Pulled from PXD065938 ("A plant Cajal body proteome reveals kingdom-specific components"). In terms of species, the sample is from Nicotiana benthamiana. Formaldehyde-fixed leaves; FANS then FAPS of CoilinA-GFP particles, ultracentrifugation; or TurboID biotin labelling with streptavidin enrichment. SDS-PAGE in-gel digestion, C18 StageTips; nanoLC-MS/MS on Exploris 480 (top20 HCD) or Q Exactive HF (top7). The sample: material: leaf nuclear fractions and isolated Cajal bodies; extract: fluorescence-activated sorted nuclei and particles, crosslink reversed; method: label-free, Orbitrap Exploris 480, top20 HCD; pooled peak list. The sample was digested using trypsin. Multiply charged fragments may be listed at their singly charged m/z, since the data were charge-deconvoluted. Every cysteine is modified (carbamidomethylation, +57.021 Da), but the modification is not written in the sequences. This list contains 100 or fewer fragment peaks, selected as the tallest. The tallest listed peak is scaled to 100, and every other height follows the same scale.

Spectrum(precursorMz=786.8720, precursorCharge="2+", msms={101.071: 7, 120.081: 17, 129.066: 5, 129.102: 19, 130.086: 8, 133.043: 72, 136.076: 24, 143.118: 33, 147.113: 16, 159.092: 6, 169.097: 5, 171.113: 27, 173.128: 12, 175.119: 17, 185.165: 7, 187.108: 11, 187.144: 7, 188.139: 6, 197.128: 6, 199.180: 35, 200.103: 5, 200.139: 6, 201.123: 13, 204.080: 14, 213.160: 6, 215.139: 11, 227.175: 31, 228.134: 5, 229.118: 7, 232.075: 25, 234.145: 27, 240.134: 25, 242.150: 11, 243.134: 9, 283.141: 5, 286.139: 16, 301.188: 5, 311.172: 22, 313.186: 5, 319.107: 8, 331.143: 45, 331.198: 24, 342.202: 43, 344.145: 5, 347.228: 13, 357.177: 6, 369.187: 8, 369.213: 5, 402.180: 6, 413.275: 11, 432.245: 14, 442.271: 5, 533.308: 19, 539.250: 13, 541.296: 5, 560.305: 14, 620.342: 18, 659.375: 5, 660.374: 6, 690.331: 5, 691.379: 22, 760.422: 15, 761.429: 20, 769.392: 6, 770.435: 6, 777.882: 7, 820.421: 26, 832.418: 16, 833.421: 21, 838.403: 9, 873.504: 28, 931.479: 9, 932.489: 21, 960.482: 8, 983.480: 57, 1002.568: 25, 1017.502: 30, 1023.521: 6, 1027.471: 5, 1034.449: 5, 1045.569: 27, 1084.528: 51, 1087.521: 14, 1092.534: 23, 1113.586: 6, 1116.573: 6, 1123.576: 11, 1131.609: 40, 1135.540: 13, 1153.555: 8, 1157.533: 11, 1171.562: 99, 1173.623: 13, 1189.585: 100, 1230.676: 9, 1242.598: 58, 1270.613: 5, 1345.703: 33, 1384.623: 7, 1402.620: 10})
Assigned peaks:
y1 +K 147.113
y2 +S 234.145
y3 +L 347.228
y4 +W 533.308
y5 +S 620.342
y6 +A 691.379
y7 +E 820.421
y8 +Y 983.480
y9 +T 1084.528
y10 +S 1171.562
y11 +A 1242.598
y12 +C 1402.620
b2 +GL 171.113
b3 +C 331.143
b4 +A 402.180
y1-H2O 129.102
y1-NH3 130.086
y10-H2O 1153.555
y12-H2O 1384.623
a2 143.118
int(CAS) 319.107
C(cam) immonium 133.043
Y immonium 136.076
W immonium 159.092
Potential peptides: {"GLCASTYEASWLSK": "secure"}
Modified residues: only the fixed ones; Chemical formula: C69H105N17O23S; Mass error: +0.3 ppm; Explained intensity: 39%; Bond coverage: 12 of 13; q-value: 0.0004; Measured neutral mass: 1571.729 Da; Residues the ladder does not order: G1-L2